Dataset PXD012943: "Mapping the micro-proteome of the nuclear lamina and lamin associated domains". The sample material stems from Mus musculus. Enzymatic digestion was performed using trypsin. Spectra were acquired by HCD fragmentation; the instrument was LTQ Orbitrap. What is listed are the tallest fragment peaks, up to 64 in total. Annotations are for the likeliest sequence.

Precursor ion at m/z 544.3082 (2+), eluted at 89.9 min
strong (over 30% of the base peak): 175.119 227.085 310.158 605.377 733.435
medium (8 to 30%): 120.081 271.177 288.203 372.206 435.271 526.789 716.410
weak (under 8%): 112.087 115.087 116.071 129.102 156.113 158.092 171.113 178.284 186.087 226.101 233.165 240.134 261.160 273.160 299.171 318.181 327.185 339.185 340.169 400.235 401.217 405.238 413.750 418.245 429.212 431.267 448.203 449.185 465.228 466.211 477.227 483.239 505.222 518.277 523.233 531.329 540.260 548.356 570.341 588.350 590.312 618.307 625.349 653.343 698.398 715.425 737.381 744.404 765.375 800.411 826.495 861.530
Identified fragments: 733.435 = y6, 175.119 = y1, 435.271 = y3, 716.410 = y6-NH3, 120.081 = imm. F, 288.203 = y2, 271.177 = y2-NH3, 540.260 = b3, 418.245 = y3-NH3, 548.356 = y4, 158.092 = y1-NH3, 299.171 = int. NAI, 625.349 = a4, 653.343 = b4, 523.233 = b3-NH3, 112.087 = imm. R-NH3, 327.185 = a1, 800.411 = b5, 531.329 = y4-NH3
Putative peptide: K[Biotin]NAIFIR [0.40]; K[Biotin]NAIIFR [0.35]
Precursor neutral mass: 1086.602 Da